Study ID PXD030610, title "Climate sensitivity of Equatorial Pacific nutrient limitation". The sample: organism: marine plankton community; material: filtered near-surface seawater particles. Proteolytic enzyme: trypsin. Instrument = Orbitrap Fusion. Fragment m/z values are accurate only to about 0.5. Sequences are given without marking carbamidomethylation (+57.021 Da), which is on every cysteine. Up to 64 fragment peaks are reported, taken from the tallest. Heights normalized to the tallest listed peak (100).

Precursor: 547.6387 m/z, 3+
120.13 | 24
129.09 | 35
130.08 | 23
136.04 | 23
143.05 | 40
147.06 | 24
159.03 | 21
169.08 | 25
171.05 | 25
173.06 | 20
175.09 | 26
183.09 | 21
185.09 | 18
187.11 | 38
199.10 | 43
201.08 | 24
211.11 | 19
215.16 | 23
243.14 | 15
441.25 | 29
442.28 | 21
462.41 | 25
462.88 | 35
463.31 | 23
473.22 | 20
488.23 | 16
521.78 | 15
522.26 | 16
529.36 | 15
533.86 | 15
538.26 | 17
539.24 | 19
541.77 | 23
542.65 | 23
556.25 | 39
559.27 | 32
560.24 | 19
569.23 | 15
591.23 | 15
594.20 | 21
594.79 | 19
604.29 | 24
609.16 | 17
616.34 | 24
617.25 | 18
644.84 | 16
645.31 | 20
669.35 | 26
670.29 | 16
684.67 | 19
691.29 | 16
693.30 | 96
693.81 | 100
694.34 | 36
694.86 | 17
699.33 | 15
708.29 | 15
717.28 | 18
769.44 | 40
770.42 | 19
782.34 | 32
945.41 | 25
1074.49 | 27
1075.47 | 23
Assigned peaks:
y1 +K 147.06
y5 556.25
y6 +I 669.35
y7 +L 782.34
y8 +Y 945.41
y8++ 473.22
y9 +E 1074.49
y10++ +I 594.20
y11++ +T 645.31
y12++ +P 693.81
y12+++ 462.88
b2 +AA 143.05
y1-H2O 129.09
y2-NH3 201.08
y5-H2O or y9++ 538.26
prec-H2O+++ 541.77
immonium Y 136.04
y9 M+1 1075.47
Best candidate: AAIPTIEYLINHSAK
Probability correct: 0.99
Not ruled out: none
Molecular formula: C75H121N19O22; Mass error: +0.6 ppm; Matched intensity: 34%; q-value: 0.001; Precursor neutral mass: 1639.894 Da; Order taken from the database: N11-A14